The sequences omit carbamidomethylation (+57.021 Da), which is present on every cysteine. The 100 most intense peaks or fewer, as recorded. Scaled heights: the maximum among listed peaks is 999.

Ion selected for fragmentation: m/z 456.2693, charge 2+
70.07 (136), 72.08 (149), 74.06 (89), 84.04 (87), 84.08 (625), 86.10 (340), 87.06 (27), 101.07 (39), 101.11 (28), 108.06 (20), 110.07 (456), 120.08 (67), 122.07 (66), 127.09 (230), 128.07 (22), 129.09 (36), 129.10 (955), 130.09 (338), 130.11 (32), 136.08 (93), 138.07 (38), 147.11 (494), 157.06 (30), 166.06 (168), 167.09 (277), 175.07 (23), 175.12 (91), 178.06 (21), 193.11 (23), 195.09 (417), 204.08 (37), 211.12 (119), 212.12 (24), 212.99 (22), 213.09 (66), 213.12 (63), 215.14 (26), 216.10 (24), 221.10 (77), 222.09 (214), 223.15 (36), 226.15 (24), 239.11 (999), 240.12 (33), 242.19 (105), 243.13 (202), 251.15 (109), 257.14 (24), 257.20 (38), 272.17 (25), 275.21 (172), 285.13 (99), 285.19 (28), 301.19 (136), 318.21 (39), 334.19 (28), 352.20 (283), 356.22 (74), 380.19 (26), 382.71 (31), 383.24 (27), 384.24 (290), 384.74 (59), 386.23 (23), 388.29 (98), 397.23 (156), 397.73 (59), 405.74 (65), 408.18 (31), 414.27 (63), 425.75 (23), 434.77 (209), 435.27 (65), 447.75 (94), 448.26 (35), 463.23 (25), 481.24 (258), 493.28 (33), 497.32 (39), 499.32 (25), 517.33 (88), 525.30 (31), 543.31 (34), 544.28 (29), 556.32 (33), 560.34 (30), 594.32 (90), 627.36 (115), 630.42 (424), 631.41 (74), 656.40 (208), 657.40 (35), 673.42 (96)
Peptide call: THLEIK(+43.01)K (90%)
Modifications: carbamylation on K6 | Calculated mass: 910.5236 Da | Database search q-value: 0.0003 | Neutral mass: 910.524 Da
Peak annotations: 74.06 -> a1, 84.04 -> imm. E-H2O, 84.08 -> imm. K-NH3, 86.10 -> imm. L/I, 101.11 -> imm. K, 110.07 -> imm. H, 129.10 -> y1-H2O, 130.09 -> y1-NH3, 130.11 -> y1-H2O isotope, 147.11 -> y1, 211.12 -> a2, 221.10 -> b2-H2O, 239.11 -> b2, 240.12 -> b2 isotope, 301.19 -> y2-NH3, 318.21 -> y2, 334.19 -> b3-H2O, 352.20 -> b3, 356.22 -> internal-LEI, 380.19 -> internal-HLE, 397.23 -> y6-NH3++, 405.74 -> y6++, 414.27 -> y3-NH3, 447.75 -> p-NH3++, 448.26 -> p-NH3++ isotope, 463.23 -> b4-H2O, 481.24 -> b4, 493.28 -> internal-HLEI, 543.31 -> y4-NH3, 560.34 -> y4, 594.32 -> b5, 656.40 -> y5-NH3, 657.40 -> y5-NH3 isotope, 673.42 -> y5

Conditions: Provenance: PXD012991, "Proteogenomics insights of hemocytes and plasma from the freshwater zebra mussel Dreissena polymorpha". Material from Dreissena polymorpha was analysed. Proteogenomic study of zebra mussel hemolymph combining RNA-seq-derived protein databases with shotgun proteomics to discover immune proteins in hemocytes and plasma. Four hemolymph-derived protein samples were analysed. The proteins had been digested by trypsin. Acquired on Q Exactive.